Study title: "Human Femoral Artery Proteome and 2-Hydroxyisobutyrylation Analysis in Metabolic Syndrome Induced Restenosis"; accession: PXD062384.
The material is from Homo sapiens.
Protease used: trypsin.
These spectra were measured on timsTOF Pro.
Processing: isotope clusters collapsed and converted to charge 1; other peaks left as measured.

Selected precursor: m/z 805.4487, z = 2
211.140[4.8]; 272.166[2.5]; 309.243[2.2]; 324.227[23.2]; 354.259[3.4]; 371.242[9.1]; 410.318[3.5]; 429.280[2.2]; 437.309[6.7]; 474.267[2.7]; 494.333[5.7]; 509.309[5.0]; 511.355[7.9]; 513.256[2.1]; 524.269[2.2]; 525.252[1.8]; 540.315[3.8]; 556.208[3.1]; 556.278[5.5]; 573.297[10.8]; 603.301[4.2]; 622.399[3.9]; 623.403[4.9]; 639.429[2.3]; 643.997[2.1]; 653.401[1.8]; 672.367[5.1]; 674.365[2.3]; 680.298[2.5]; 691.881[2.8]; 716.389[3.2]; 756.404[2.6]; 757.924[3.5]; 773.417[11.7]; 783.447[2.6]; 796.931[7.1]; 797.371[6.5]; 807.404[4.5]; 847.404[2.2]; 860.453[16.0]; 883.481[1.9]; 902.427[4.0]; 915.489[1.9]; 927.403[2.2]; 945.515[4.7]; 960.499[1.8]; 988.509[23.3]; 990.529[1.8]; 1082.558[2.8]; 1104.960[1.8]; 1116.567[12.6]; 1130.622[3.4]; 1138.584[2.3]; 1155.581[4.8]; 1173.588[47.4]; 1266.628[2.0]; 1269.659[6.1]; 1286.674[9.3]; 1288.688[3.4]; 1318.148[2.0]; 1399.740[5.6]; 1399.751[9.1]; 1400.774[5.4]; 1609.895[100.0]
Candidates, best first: {"PLLIGQQSTVSDVPR": "very strong"}
Calculated monoisotopic mass: 1608.8835 Da | Precursor mass error: -0.4 ppm | Cleavages seen: 10 of 14 | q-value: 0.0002 | Neutral mass: 1608.883 Da | Peptide ends: one end was not made by the enzyme | Stretches of unproven order: P1-L2, S11-D12, V13-R15
Peak labels: 211.140 = b2, 324.227 = b3, 371.242 = y3, 437.309 = b4, 494.333 = b5, 556.278 = y5-NH3, 573.297 = y5, 622.399 = b6, 672.367 = y6, 691.881 = y13-NH3^2, 773.417 = y7, 796.931 = precursor-NH3^2, 860.453 = y8, 988.509 = y9, 1116.567 = y10, 1155.581 = y11-H2O, 1173.588 = y11, 1269.659 = y12-NH3, 1286.674 = y12, 1399.751 = y13, 1609.895 = precursor